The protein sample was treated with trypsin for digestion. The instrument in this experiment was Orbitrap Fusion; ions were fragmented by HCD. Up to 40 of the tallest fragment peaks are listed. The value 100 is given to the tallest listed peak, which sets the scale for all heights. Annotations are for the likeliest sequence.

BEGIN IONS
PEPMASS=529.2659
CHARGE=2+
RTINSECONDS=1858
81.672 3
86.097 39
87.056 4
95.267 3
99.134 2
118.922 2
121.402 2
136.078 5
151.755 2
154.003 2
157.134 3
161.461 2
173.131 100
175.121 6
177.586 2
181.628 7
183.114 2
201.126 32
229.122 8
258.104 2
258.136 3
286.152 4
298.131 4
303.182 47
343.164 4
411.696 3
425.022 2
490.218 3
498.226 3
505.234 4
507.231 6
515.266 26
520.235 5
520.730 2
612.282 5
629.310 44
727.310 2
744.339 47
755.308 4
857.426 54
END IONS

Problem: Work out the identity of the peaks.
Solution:
175.121,y1
303.182,y2
515.266,y4
258.136,y4^2
629.310,y5
744.339,y6
857.426,y7
201.126,b2
286.152,y2-NH3
612.282,y5-NH3
727.310,y6-NH3
183.114,b2-H2O
173.131,a2
229.122,int(ID)
343.164,int(IDN)
86.097,Imm-L/I
87.056,Imm-N

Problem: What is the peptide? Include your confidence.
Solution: SIIDNPDQR
Conf.: 99%

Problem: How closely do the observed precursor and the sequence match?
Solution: m/z calculated: 529.2673. Resulting error: -2.6 ppm.